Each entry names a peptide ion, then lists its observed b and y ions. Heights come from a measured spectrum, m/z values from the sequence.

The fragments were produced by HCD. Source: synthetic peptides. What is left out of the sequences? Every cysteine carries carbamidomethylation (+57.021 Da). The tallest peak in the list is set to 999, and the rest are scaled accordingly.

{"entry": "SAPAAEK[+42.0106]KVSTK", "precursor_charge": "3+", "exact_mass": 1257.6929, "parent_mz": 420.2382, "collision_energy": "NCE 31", "mz": [147.113, 159.076, 248.160, 335.193, 366.734, 431.256, 434.261, 466.774, 502.293, 550.819, 562.356, 586.338, 732.461, 861.504, 932.541, 1003.578], "intensity": [203, 420, 130, 304, 275, 101, 261, 623, 927, 999, 203, 29, 203, 203, 333, 232], "assignment": ["y1+", "b2+", "y2+", "y3+", "y6++", "y7++", "y4+", "y8++", "y9++", "y10++", "y5+", "y11++", "y6+", "y7+", "y8+", "y9+"]}

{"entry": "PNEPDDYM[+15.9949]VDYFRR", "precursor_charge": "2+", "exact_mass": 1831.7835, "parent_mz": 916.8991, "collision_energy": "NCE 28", "mz": [175.119, 212.103, 341.146, 553.225, 583.277, 640.790, 641.352, 668.252, 746.830, 868.373, 1165.546, 1192.446, 1280.573], "intensity": [559, 260, 500, 240, 420, 410, 999, 809, 599, 140, 509, 430, 140], "assignment": ["y1+", "b2+", "b3+", "b5+", "y8++", "y9++", "y4+", "b6+", "y11++", "y13++", "y8+", "b10+", "y9+"]}

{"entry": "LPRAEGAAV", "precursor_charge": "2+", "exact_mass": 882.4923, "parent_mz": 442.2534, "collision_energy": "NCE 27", "mz": [118.086, 189.123, 348.195, 383.714, 385.711, 438.282, 567.325, 624.346, 673.363, 695.383, 766.421, 770.416], "intensity": [400, 320, 60, 70, 30, 10, 50, 80, 30, 849, 999, 120], "assignment": ["y1+", "y2+", "b7++", "b8++", "y8++", "b4+", "b5+", "b6+", "y7+", "b7+", "b8+", "y8+"]}

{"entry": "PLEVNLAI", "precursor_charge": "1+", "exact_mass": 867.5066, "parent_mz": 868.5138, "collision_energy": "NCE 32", "mz": [211.144, 316.223, 340.187, 439.255, 553.298, 666.382, 737.419], "intensity": [440, 10, 999, 370, 290, 210, 70], "assignment": ["b2+", "y3+", "b3+", "b4+", "b5+", "b6+", "b7+"]}

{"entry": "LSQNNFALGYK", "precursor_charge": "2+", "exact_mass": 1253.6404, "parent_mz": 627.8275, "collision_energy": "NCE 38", "mz": [147.113, 201.123, 310.176, 367.198, 480.282, 551.319, 698.387, 812.430, 926.473, 1054.532, 1141.564], "intensity": [529, 190, 320, 999, 729, 679, 370, 270, 480, 90, 170], "assignment": ["y1+", "b2+", "y2+", "y3+", "y4+", "y5+", "y6+", "y7+", "y8+", "y9+", "y10+"]}